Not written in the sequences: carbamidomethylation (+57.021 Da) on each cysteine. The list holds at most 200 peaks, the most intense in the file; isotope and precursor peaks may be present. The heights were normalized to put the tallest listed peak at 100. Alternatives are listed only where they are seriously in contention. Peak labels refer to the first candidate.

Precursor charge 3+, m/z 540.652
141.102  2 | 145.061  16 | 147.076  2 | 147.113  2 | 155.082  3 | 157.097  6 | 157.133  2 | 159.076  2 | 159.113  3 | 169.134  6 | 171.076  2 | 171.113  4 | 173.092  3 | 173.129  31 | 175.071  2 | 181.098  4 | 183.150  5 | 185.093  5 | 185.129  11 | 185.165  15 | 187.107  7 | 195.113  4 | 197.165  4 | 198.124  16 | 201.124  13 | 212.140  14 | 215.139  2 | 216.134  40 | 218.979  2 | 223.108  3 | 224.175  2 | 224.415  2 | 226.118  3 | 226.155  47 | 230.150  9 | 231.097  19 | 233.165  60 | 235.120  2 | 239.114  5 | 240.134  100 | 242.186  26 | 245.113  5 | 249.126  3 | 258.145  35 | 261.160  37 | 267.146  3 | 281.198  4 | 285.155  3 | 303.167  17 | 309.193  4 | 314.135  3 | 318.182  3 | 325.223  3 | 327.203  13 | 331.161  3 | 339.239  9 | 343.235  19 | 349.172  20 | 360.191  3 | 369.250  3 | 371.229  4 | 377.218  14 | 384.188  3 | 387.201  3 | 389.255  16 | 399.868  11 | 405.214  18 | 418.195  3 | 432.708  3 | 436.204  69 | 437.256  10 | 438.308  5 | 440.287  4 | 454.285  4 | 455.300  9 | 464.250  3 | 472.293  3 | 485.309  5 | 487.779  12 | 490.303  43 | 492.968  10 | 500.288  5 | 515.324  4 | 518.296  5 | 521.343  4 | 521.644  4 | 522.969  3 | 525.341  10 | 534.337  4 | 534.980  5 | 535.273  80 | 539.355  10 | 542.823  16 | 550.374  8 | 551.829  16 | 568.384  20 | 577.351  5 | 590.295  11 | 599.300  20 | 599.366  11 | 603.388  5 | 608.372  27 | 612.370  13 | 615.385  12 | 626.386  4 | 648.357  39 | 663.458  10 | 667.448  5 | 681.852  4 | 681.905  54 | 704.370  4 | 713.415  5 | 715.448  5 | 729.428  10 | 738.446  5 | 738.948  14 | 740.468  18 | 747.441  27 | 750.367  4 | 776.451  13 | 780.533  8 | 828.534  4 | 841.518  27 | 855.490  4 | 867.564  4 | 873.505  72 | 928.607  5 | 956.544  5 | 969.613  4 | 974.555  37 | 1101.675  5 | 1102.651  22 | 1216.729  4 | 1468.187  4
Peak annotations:
145.061,b2
147.076,internal-SS-28
159.113,internal-VS-28
173.129,internal-SL-28
175.071,internal-SS
187.107,internal-VS
198.124,internal-SK-18
201.124,internal-SL
216.134,internal-SK
226.155,internal-PK
230.150,a3
233.165,internal-LF-28
240.134,b3-18
242.186,internal-LK
245.113,y2-17
258.145,b3
261.160,internal-LF
285.155,internal-SSK-18
303.167,internal-SSK
309.193,internal-KTP-18
325.223,internal-LKT-18
327.203,internal-KTP
331.161,y3-18
339.239,internal-PKI
343.235,internal-LKT
349.172,y3
377.218,a4
387.201,b4-18
389.255,internal-FLK
405.214,b4
418.195,y4-18
436.204,y4
437.256,y8^2
438.308,internal-PKIV
440.287,internal-LKTP
455.300,internal-KTPK
487.779,y9^2
490.303,a5
500.288,b5-18
518.296,b5
521.644,y14^3
525.341,internal-PKIVS
534.337,b10-18^2
534.980,parent-17^3
535.273,y5
542.823,y10-18^2
551.829,y10^2
599.366,y11-18^2
608.372,y11^2
612.370,internal-PKIVSS
648.357,y6
681.905,y12^2
729.428,b7-18
738.446,y13^2
747.441,b7
776.451,y7
855.490,y8-18
873.505,y8
956.544,y9-18
974.555,y9
1102.651,y10
Shortlist:
1. GSLFLKTPKIVSSKD, probability 0.99
Chemical formula: C74H126N18O22 | Intensity explained: 74% | Cleavages seen: 12 of 14 | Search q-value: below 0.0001 | Protein: L-lactate dehydrogenase A chain (Ldha, P06151) | Residues: 68-82 | Stretches of unproven order: S13-D15

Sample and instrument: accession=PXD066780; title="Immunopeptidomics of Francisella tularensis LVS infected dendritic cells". These are peptides measured without any protease digest. The instrument in this experiment was Q Exactive.